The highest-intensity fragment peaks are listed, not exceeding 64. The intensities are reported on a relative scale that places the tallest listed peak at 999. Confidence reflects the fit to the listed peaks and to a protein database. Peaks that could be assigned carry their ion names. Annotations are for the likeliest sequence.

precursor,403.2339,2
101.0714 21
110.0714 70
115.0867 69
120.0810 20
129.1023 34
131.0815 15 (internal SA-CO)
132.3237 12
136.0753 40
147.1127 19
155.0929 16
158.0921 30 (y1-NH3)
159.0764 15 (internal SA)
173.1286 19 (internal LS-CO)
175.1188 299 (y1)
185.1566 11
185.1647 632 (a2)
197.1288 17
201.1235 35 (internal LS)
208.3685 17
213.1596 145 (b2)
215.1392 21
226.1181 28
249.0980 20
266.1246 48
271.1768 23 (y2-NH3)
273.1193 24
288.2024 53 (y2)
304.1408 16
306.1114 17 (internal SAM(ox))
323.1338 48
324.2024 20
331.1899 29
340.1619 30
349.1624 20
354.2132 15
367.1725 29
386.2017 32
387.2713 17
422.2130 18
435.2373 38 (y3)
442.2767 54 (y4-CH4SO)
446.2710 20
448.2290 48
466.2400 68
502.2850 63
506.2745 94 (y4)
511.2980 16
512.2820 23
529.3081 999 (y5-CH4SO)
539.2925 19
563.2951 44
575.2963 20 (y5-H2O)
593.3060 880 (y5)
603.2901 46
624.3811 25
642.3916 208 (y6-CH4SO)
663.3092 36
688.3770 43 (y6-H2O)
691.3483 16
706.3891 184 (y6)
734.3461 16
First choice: VLSAM(ox)IR
Reliability: almost certain, 99%
Mods: oxidation on M5; Mass error: +0.6 ppm; Bonds covered: 6 of 6; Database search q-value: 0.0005; Protein match: 5-hydroxymethyl-dUMP N-hydrolase (DNPH1, O43598); Protein's organism: Homo sapiens

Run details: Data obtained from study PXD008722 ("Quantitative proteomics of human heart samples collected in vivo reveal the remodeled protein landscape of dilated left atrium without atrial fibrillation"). This one is from Homo sapiens. Experimental condition: material: right atrium biopsy; clinical group: mitral valve regurgitation; fraction: 4. The peptides result from digestion with trypsin. Fragment spectra were generated by HCD and measured on Q Exactive.